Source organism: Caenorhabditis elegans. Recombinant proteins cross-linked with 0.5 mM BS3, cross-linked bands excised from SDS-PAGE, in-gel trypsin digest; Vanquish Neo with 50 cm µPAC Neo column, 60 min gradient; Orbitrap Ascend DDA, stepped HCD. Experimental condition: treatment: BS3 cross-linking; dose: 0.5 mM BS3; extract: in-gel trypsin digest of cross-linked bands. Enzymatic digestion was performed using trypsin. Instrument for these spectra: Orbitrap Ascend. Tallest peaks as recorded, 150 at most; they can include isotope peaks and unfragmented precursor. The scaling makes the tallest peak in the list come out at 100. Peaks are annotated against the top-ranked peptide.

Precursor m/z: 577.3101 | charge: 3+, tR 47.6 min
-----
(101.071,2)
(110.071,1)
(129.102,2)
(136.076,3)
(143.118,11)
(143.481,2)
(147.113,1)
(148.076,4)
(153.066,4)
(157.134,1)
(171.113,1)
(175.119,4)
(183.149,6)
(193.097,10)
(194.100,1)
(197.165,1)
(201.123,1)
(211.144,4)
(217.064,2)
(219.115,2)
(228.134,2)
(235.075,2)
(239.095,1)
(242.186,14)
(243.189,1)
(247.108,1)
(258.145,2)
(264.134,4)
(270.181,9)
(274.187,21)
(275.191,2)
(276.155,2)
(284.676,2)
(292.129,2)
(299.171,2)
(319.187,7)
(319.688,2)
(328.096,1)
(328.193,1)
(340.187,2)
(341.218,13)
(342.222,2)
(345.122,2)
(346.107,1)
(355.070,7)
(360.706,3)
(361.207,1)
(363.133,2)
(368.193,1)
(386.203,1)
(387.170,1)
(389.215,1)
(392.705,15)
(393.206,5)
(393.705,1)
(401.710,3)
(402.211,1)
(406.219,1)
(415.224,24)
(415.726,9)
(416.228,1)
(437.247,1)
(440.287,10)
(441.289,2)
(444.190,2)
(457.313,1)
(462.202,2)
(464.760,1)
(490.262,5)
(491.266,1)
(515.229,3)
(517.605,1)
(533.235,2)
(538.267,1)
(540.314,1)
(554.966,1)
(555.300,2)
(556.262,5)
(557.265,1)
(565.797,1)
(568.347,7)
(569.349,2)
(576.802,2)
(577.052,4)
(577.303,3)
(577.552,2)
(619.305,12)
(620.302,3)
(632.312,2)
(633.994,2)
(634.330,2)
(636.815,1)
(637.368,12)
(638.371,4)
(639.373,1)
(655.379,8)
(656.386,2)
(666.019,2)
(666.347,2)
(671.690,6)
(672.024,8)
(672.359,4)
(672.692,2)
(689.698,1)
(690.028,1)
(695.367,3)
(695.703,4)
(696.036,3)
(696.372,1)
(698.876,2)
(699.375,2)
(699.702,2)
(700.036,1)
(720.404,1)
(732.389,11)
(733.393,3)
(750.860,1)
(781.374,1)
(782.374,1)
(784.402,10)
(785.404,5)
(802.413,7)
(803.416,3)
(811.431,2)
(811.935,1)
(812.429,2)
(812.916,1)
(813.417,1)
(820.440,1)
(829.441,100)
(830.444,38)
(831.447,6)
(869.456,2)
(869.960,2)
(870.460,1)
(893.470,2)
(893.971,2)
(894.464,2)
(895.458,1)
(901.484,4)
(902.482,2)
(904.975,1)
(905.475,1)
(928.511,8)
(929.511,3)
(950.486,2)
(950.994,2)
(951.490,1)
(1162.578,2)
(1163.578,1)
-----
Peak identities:
ion	m/z
y7	829.441
y7 iso1	830.444
y7^2	415.224
y2	274.187
a2	242.186
b3	341.218
y5	619.305
b6-H2O	637.368
a1	143.118
y6	732.389
b7-H2O	784.402
b4	440.287
b2	270.181
y7^2 iso1	415.726
y8	928.511
b6	655.379
b5	568.347
b7	802.413
int(PL-CO)	183.149
y7 iso2	831.447
int(PLETD)	556.262
y4	490.262
b7-H2O iso1	785.404
y1	175.119
b6-H2O iso1	638.371
b8	901.484
int(PL)	211.144
y8 iso1	929.511
y6 iso1	733.393
b7 iso1	803.416
y5 iso1	620.302
y2 iso1	275.191
y7-H2O	811.431
int(SM[Oxidation]-H2O)	217.064
y10	1162.578
int(PLE)	340.187
b6 iso1	656.386
b3 iso1	342.222
b5 iso1	569.349
int(QSM[Oxidation])	363.133
int(SM[Oxidation])	235.075
int(VQSM[Oxidation])	462.202
b8 iso1	902.482
b4 iso1	441.289
int(AVQ)	299.171
int(QSM[Oxidation]-H2O)	345.122
int(VQ)	228.134
y7-H2O iso1	812.429
imm. Q	101.071
y3	389.215
y11-H2O^2	636.815
y8^2	464.760
a2 iso1	243.189
int(PLETD) iso1	557.265
y7^2 iso2	416.228
y10 iso1	1163.578
b1	171.113
y4 iso1	491.266
b6-H2O iso2	639.373
y7-H2O^2	406.219
int(AVQS)	386.203
Likeliest peptide: [Carbamidomethyl]-LVAVQSM[Oxidation]VPLETDVR, probability 70%
Neutral mass: 1728.908 Da